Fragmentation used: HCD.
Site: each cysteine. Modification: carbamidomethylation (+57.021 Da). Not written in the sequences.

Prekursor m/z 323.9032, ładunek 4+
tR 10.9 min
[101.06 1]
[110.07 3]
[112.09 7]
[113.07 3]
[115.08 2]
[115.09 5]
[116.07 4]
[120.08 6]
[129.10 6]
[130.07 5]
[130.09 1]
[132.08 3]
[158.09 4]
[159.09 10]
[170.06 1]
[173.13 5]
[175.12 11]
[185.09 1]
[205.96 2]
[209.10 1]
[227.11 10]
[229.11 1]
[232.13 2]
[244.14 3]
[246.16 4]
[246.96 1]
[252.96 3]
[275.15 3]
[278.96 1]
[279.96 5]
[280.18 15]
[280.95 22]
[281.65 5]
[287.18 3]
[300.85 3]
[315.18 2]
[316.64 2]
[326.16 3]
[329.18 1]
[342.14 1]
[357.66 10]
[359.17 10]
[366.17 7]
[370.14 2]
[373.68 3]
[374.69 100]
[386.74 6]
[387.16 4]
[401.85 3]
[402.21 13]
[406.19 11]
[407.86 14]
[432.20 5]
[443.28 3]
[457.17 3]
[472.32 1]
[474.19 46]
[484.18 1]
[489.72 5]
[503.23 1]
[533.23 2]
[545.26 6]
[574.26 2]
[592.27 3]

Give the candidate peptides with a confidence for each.
  ASRDDWRCAR (99%)

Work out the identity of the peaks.
112.09  Imm-R-17
158.09  b3^2
159.09  Imm-W
175.12  y1
244.14  internal SR
246.16  y2
281.65  y4^2
287.18  a3
315.18  b3
359.17  internal SRD
366.17  y5-17^2
374.69  y5^2
387.16  internal RDD
406.19  y3
407.86  y9^3
432.20  y6^2
474.19  internal SRDD
489.72  y7^2
545.26  y4-17
574.26  internal WRCA

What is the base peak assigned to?
The ion at m/z 374.69 is y5^2, corresponding to the last 5 residues (WRCAR), charge 2+.